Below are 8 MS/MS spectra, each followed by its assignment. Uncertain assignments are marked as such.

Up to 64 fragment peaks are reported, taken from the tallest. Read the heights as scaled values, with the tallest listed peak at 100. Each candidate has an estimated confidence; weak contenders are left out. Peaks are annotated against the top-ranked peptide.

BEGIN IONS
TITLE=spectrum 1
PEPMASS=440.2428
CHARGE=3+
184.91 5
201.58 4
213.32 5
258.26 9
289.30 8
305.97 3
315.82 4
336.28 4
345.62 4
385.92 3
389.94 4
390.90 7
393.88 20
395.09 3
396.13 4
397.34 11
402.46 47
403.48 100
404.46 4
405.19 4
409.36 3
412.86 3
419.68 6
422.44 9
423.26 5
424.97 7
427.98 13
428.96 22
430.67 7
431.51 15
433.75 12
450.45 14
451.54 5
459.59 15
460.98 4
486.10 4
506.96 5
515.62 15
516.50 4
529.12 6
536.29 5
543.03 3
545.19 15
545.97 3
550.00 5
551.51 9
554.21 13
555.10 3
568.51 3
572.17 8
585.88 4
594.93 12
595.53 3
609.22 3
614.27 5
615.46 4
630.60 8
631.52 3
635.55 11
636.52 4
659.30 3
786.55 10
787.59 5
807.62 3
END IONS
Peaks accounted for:
| m/z | ion |
|---|---|
| 213.32 | b(2) |
| 258.26 | y(4)++ |
| 289.30 | y(2) |
| 393.88 | b(7)-H2O++ |
| 402.46 | y(3) |
| 450.45 | b(8)-H2O++ |
| 459.59 | b(8)++ |
| 515.62 | y(4) |
| 516.50 | y(4) iso1 |
| 545.19 | y(9)-H2O++ |
| 554.21 | y(9)++ |
| 630.60 | y(5) |
| 631.52 | y(5) iso1 |
| 786.55 | b(7)-H2O |
| 787.59 | b(7)-H2O iso1 |
Match: VINTW[+3.9949]ADIINR (leaning, 80%); alternatively something else (doubtful, 20%)

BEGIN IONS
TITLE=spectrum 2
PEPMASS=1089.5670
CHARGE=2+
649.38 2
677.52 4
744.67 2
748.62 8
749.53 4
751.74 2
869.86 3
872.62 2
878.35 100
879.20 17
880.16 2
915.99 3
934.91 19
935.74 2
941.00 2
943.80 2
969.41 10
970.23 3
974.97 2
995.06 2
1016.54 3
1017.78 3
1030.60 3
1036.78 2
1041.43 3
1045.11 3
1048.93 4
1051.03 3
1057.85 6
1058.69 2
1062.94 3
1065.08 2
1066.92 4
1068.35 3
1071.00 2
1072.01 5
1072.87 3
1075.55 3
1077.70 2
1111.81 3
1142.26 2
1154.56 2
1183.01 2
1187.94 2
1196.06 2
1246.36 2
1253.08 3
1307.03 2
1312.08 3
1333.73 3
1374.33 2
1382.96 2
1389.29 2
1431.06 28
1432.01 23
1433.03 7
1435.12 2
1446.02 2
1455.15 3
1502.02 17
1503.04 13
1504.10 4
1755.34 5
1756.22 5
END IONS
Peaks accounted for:
| m/z | ion |
|---|---|
| 677.52 | b(6) |
| 744.67 | y(7) |
| 748.62 | b(7) |
| 749.53 | b(7) iso1 |
| 872.62 | y(8) |
| 878.35 | y(17)++ |
| 934.91 | y(18)++ |
| 943.80 | y(9) |
| 1187.94 | y(11)-H2O |
| 1307.03 | b(12) |
| 1333.73 | y(12) |
| 1431.06 | y(13) |
| 1432.01 | y(13) iso1 |
| 1502.02 | y(14) |
| 1503.04 | y(14) iso1 |
Match: FYLPGVAPQDFAQGAELQVK (fairly confident, 85%); alternatively something else (doubtful, 15%)

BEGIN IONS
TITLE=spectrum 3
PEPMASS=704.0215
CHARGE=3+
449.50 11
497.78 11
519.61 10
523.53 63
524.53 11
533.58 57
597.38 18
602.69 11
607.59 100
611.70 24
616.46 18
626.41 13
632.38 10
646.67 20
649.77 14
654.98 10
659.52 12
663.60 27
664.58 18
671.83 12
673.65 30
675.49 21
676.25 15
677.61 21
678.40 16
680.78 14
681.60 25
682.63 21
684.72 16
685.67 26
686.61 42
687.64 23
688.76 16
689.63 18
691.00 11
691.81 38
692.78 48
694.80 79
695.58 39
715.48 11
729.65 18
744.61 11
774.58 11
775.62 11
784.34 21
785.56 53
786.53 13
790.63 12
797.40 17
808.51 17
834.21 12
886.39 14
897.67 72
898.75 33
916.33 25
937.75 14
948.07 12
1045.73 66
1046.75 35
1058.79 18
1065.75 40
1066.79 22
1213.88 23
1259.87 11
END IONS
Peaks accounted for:
| m/z | ion |
|---|---|
| 449.50 | b(8)++ |
| 523.53 | y(9)++ |
| 533.58 | b(10)++ |
| 607.59 | y(11)++ |
| 663.60 | b(12)++ |
| 785.56 | y(7) |
| 786.53 | y(7) iso1 |
| 897.67 | b(8) or b(16)++ |
| 1045.73 | y(9) |
| 1046.75 | y(9) iso1 |
| 1065.75 | b(10) |
| 1066.79 | b(10) iso1 |
| 1213.88 | y(11) |
Match: PGRPNDFLPAPYPNEQAAR (leaning, 80%); alternatively something else (doubtful, 20%)

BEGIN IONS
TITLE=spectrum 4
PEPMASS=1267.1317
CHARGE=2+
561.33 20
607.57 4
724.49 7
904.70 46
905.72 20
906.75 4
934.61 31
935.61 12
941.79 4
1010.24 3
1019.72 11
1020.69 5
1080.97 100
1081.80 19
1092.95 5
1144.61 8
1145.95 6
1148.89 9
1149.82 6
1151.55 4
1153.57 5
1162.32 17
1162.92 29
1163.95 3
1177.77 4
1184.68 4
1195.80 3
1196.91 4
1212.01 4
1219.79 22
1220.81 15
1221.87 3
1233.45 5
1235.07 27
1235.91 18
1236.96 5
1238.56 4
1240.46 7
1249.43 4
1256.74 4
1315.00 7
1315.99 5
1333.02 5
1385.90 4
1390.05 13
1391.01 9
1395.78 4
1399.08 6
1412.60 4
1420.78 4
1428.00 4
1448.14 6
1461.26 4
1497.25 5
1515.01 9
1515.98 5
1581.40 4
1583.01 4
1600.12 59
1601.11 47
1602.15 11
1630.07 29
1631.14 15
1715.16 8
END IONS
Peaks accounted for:
| m/z | ion |
|---|---|
| 607.57 | y(5) |
| 904.70 | y(8) |
| 905.72 | y(8) iso1 |
| 934.61 | b(9) |
| 935.61 | b(9) iso1 |
| 1019.72 | y(9) |
| 1020.69 | y(9) iso1 |
| 1080.97 | y(21)++ |
| 1144.61 | b(11) |
| 1148.89 | y(10) |
| 1149.82 | y(10) iso1 |
| 1162.32 | y(22)++ |
| 1219.79 | y(11) |
| 1220.81 | y(11) iso1 |
| 1333.02 | y(12) |
| 1385.90 | b(14) |
| 1390.05 | y(13) |
| 1391.01 | y(13) iso1 |
| 1515.01 | b(15) |
| 1515.98 | b(15) iso1 |
| 1583.01 | y(15)-NH3 |
| 1600.12 | y(15) |
| 1601.11 | y(15) iso1 |
| 1630.07 | b(16) |
| 1631.14 | b(16) iso1 |
| 1715.16 | y(16) |
Match: PIYPGGSFDPLGLAEDPEAFAELK (fairly confident, 90%)

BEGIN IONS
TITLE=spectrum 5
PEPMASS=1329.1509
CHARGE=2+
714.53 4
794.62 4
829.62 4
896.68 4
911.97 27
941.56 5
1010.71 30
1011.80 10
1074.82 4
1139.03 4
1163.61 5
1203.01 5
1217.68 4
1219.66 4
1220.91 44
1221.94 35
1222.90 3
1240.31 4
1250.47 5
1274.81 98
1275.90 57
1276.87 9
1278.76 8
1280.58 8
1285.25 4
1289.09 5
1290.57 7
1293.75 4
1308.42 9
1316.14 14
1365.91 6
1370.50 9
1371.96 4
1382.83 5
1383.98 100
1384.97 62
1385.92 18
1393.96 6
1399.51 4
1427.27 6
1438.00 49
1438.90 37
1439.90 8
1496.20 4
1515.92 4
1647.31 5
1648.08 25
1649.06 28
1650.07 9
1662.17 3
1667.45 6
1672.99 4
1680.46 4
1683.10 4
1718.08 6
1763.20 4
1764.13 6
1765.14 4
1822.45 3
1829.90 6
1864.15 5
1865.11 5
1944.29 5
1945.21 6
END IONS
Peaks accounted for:
| m/z | ion |
|---|---|
| 714.53 | y(7) |
| 794.62 | b(9) |
| 829.62 | y(8) |
| 1010.71 | b(11) |
| 1011.80 | b(11) iso1 |
| 1203.01 | b(13)-H2O |
| 1220.91 | b(13) |
| 1221.94 | b(13) iso1 |
| 1274.81 | y(13) |
| 1275.90 | y(13) iso1 |
| 1365.91 | b(14)-H2O |
| 1383.98 | b(14) |
| 1384.97 | b(14) iso1 |
| 1438.00 | y(14) |
| 1438.90 | y(14) iso1 |
| 1648.08 | y(16) |
| 1649.06 | y(16) iso1 |
| 1864.15 | y(18) |
| 1865.11 | y(18) iso1 |
| 1944.29 | b(20) |
Match: IAGGPLGEVTDPIYPGGSFDPLGLAED (doubtful, 30%); alternatively something else (leaning, 70%)

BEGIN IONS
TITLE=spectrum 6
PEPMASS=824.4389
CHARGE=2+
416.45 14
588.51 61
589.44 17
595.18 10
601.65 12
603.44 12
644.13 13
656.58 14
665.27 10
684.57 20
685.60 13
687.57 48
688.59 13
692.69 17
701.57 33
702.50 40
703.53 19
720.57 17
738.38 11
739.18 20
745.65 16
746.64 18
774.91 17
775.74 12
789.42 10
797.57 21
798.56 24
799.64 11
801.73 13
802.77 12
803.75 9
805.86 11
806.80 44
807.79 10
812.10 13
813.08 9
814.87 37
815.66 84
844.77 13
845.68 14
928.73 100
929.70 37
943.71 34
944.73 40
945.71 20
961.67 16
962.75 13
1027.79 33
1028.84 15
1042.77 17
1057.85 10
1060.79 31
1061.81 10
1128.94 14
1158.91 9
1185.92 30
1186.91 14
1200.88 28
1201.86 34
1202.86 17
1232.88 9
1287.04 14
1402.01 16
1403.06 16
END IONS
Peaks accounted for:
| m/z | ion |
|---|---|
| 416.45 | y(4) |
| 588.51 | y(6) |
| 589.44 | y(6) iso1 |
| 603.44 | b(6)-H2O |
| 644.13 | y(13)++ |
| 687.57 | y(7) |
| 688.59 | y(7) iso1 |
| 701.57 | y(14)++ |
| 702.50 | b(7)-H2O |
| 720.57 | b(7) |
| 797.57 | y(8)-H2O |
| 798.56 | y(8)-NH3 |
| 799.64 | y(8)-NH3 iso1 |
| 928.73 | y(9) |
| 929.70 | y(9) iso1 |
| 943.71 | b(9)-H2O |
| 961.67 | b(9) |
| 1027.79 | y(10) |
| 1028.84 | y(10) iso1 |
| 1042.77 | b(10)-H2O |
| 1060.79 | b(10) |
| 1061.81 | b(10) iso1 |
| 1128.94 | y(11) |
| 1185.92 | y(12) |
| 1186.91 | y(12) iso1 |
| 1232.88 | b(12) |
| 1402.01 | y(14) |
| 1403.06 | y(14) iso1 |
Match: VFN[+0.9840]TGTVLQVGDGIAR (fairly confident, 95%)

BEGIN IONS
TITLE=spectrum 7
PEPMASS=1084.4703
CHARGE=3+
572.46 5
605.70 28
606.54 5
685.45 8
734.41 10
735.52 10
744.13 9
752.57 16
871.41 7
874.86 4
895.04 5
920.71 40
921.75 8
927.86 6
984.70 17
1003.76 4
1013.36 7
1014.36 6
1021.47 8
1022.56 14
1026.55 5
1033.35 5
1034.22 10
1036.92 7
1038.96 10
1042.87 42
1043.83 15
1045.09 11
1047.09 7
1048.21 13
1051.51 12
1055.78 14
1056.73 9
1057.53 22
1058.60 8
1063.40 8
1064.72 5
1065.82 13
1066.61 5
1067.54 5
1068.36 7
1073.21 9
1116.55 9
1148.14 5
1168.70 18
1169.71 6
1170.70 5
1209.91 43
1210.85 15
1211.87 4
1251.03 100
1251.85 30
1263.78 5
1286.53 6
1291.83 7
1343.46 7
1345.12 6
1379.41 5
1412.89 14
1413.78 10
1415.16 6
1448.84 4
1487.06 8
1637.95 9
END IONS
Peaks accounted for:
| m/z | ion |
|---|---|
| 605.70 | y(17)++ |
| 685.45 | y(9) |
| 744.13 | y(20)++ |
| 752.57 | b(8) |
| 920.71 | y(25)++ |
| 984.70 | y(14) |
| 1055.78 | y(15) |
| 1056.73 | y(15) iso1 |
| 1209.91 | y(17) |
| 1210.85 | y(17) iso1 |
| 1251.03 | y(31)++ |
| 1263.78 | b(13)-H2O |
| 1286.53 | y(32)++ |
| 1343.46 | y(34)++ |
| 1487.06 | y(20) |
| 1637.95 | b(17) |
Match: M[+15.9949]YQGAGGAPGDM[+31.9898]PMPGAGAGGYPGAGGGGAGAGAGAGPK (doubtful, 30%); alternatively M[+15.9949]YQGAGGAPGDMPM[+31.9898]PGAGAGGYPGAGGGGAGAGAGAGPK (doubtful, 10%); alternatively something else (tentative, 60%)
These differ only in where the modification sits.

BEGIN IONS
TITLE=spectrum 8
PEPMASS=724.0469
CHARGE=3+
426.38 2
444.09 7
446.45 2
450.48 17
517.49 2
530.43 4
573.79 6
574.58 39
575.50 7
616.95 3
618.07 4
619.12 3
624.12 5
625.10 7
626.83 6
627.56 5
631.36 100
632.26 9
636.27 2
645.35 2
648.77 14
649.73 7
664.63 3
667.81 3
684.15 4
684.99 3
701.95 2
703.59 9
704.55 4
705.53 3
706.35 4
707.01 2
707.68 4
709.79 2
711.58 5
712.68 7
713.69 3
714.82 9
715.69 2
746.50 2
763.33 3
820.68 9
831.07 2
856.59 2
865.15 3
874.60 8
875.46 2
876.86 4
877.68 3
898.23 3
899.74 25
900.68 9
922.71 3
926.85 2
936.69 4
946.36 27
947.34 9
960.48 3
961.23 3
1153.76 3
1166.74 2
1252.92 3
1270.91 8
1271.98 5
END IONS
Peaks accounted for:
| m/z | ion |
|---|---|
| 446.45 | y(4) |
| 450.48 | y(9)++ |
| 517.49 | y(5) |
| 530.43 | b(5) |
| 645.35 | b(6) |
| 648.77 | y(13)++ |
| 684.15 | y(14)++ |
| 703.59 | y(7) |
| 704.55 | y(7) iso1 |
| 712.68 | y(15)++ |
| 746.50 | b(7) |
| 820.68 | y(17)++ |
| 856.59 | b(9)-H2O |
| 874.60 | b(9) |
| 875.46 | b(9) iso1 |
| 899.74 | y(9) |
| 900.68 | y(9) iso1 |
| 926.85 | y(19)++ |
| 1270.91 | b(13) |
| 1271.98 | b(13) iso1 |
Match: GMEVIDTGAPLSVPVGEATLGR selected as M+1 (confident, 99%)

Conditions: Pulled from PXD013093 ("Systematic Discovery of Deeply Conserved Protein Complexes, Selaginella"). Source species: Selaginella moellendorffii. Digestion protease: trypsin. Acquisition was done on Orbitrap Fusion Lumos. Expect fragment mass errors of up to 0.5 m/z.